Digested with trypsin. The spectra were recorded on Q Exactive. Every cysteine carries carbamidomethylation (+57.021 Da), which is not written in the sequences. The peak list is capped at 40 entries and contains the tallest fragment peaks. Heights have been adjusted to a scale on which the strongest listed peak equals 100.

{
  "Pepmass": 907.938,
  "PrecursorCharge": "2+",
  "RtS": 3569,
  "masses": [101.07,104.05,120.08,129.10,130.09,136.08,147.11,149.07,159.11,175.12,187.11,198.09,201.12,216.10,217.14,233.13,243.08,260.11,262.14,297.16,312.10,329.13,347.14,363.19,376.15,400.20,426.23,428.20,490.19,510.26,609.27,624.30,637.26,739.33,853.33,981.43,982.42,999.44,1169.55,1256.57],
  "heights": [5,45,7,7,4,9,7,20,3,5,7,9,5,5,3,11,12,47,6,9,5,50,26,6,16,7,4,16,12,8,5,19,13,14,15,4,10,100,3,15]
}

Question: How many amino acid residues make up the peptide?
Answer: Residue count: 16.

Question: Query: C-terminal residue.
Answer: K (lysine).

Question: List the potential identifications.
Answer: MQSVISGIPYDNFTDK, secure, 99%

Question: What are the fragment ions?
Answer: {"imm(Q)": 101.07, "imm(M)": 104.05, "imm(F)": 120.08, "y1-H2O": 129.10, "y1-NH3": 130.09, "imm(Y)": 136.08, "y1": 147.11, "int(SV-CO)": 159.11, "int(SV)": 187.11, "int(QS-H2O)": 198.09, "int(IS)": 201.12, "int(QS)": 216.10, "b2-NH3": 243.08, "b2": 260.11, "y2": 262.14, "b3-H2O": 329.13, "b3": 347.14, "y3": 363.19, "int(PYD)": 376.15, "b4-H2O": 428.20, "int(PYDN)": 490.19, "y4": 510.26, "y5": 624.30, "int(PYDNF)": 637.26, "y6": 739.33, "y8-H2O": 981.43, "y8-NH3": 982.42, "y8": 999.44, "y10": 1169.55, "y11": 1256.57}